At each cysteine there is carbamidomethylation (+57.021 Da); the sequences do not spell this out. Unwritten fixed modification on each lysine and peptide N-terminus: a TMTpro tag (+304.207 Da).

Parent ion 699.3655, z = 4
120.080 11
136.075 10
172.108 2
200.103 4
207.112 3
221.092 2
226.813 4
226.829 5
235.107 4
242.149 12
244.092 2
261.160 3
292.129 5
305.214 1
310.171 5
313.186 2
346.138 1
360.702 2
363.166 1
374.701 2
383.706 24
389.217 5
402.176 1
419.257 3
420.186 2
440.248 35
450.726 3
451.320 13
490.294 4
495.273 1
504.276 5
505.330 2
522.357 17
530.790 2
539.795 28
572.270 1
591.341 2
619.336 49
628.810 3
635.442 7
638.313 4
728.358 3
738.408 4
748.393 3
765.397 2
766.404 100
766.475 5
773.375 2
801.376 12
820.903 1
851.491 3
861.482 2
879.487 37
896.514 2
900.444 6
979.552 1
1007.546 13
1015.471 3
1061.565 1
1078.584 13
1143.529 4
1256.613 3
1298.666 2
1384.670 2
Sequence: MDSYVDQLQAQGGSMIMLAK
Probability: 99%
Modifications: only the fixed ones
Chemical formula: C108[13C]14H202N26[15N]4O37S3
Share of listed intensity explained: 17%
Bond coverage: 11 of 19
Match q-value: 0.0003
Measured neutral mass: 2793.433 Da
Assignments: 136.075 Y immonium, 305.214 intact tag, 451.320 y1, 505.330 y2-NH3, 522.357 y2, 635.442 y3, 638.313 b3, 766.475 y4, 801.376 b4, 900.444 b5, 1015.471 b6, 1143.529 b7, 1256.613 b8, 1384.670 b9

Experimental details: The protease here was trypsin. Instrument of acquisition: Orbitrap Fusion Lumos.